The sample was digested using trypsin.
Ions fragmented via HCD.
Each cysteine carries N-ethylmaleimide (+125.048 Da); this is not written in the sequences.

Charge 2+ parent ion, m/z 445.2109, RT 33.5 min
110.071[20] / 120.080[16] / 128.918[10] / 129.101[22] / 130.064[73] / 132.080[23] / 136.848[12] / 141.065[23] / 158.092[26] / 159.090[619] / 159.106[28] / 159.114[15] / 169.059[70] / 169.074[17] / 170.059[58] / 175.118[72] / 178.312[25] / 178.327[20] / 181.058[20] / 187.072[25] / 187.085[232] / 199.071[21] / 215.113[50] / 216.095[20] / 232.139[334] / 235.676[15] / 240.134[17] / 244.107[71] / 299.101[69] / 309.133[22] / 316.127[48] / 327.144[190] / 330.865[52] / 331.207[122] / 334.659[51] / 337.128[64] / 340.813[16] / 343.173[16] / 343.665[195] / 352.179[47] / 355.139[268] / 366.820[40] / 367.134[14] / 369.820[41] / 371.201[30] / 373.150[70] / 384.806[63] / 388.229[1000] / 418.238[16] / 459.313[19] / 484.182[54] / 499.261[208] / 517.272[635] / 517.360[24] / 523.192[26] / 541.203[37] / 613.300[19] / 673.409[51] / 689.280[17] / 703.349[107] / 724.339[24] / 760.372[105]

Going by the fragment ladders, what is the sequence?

The precursor's neutral mass is 888.407 Da, given m/z 445.2109 and charge 2+.

y series read C-terminus first; origin at water plus a proton (19.018):
y1 175.118: +156.100 = R
y2 232.139: +57.021 = G
y3 331.207: +99.068 = V
y4 388.229: +57.022 = G
y5 517.272: +129.043 = E
y6 703.349: +186.077 = W
y7 760.372: +57.023 = G
MH+ minus the last y ion: 129.04 = E

For the b series, read from the N-terminus and start from a proton (1.007):
b? 187.072: +186.065 = a mass that would fit W, or A + D, or E + G
b? 373.150: +186.078 = W

The assignment is EGWEGVGR, and calculation gives its mass as 888.409 Da.

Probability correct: 99%
Annotated peaks: 158.092 (y1-NH3), 159.090 (W immonium), 169.059 (b2-H2O), 175.118 (y1), 187.072 (b2), 215.113 (y2-NH3), 232.139 (y2), 244.107 (internal GW), 316.127 (internal WE), 331.207 (y3), 343.173 (y6-H2O++), 343.665 (y6-NH3++), 352.179 (y6++), 355.139 (b3-H2O), 371.201 (y4-NH3), 373.150 (b3), 388.229 (y4), 484.182 (b4-H2O), 499.261 (y5-H2O), 517.272 (y5), 541.203 (b5-H2O), 703.349 (y6), 760.372 (y7)